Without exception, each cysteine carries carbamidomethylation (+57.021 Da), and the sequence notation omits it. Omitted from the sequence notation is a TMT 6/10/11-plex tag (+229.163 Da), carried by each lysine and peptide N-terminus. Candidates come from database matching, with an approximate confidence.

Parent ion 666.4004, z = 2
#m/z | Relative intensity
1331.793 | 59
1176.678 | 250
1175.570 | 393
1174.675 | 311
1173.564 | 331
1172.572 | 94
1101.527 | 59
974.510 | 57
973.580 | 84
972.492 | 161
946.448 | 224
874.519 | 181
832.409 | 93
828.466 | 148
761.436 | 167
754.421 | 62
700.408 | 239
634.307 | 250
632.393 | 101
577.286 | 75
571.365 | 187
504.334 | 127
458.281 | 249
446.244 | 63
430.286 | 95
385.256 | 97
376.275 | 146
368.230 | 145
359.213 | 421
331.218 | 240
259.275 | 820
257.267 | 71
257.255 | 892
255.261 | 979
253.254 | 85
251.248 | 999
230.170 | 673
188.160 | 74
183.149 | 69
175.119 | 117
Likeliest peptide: EVLEQQK - 0.99
Modifications: only the fixed ones
Calculated mass: 1330.7862 Da
Matched intensity: 32%
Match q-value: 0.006
Organism: Mytilus galloprovincialis
Residues the ladder does not order: none
Identified fragments:
230.170 → cleaved tag
359.213 → b1+
458.281 → b2+
331.218 → a1+
700.408 → b4+
571.365 → b3+
874.519 → y5+
761.436 → y4+
828.466 → b5+
376.275 → y1+
504.334 → y2+
632.393 → y3+
430.286 → a2+
973.580 → y6+
1331.793 → prec+
Probable second peptide in the scan: ESMGPTNPIR (2+, m/z 665.85): y1+ 175.119, y3+ 385.256, b2+ 446.244, b3+ 577.286, b4+ 634.307, y7+ 754.421, b6+ 832.409, b7+ 946.448, y9+ 972.492

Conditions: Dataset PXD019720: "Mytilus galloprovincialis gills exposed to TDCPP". Origin (species): Mytilus galloprovincialis. Cleaved with trypsin. Mass spectrometer: LTQ Orbitrap Elite.